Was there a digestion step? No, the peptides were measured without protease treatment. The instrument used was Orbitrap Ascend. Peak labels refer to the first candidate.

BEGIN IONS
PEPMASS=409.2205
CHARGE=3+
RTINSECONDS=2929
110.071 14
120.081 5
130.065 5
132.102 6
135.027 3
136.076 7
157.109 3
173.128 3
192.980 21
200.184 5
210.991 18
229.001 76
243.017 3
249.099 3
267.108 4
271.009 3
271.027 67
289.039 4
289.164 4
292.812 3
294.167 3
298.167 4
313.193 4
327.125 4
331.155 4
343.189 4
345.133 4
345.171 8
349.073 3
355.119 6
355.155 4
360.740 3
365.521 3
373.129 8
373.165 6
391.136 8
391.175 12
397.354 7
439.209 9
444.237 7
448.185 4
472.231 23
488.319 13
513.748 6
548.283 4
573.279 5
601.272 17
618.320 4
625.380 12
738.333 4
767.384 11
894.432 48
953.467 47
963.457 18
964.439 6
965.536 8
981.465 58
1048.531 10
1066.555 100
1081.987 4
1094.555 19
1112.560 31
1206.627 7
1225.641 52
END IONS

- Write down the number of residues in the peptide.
  A total of 9 residues.

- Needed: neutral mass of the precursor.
  A neutral mass of 1224.640 Da follows from (m/z − 1.00728) × 3.

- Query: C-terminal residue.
  Leucine or isoleucine, i.e. L/I.

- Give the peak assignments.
  1066.555: a8+, 981.465: b7+, 1225.641: precursor+, 894.432: b6+, 953.467: a7+, 472.231: b3+, 1094.555: b8+, 963.457: b7-H2O+, 601.272: b4+, 110.071: H immonium, 488.319: y4+, 625.380: y5+, 439.209: b6-NH3++, 444.237: a3+, 964.439: b7-NH3+, 132.102: y1+, 573.279: a4+, 738.333: b5+, 313.193: y5++, 343.189: b2+

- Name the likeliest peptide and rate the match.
  RWEEHRSLL
Certainty: very high

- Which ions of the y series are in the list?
  y1, y4 and y5.

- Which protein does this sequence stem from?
  Desmoglein-2 (DSG2, Q14126), residues 717 to 725.

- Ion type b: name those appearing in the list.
  b2, b3, b4, b5, b6, b7 and b8.